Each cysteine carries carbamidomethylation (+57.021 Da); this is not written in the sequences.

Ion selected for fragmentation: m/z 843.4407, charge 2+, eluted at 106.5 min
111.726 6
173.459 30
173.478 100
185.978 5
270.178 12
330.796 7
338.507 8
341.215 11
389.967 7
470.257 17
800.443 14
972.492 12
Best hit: [Carbamyl]-LLAEMLGDPLDTQVK
Match probability: 0.40
Other contenders: something else (confidence 0.60)
Peak identities: 270.178 (b2+), 341.215 (b3+), 470.257 (b4+), 800.443 (y7+), 972.492 (y9+)

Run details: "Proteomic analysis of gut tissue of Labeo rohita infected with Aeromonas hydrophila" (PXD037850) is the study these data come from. Sample origin: Labeo rohita. The sample: material: intestine tissue; treatment: vehicle (PBS injection); time: 48 hours post infection. The protein sample was treated with trypsin for digestion. Setup: Orbitrap Fusion, HCD.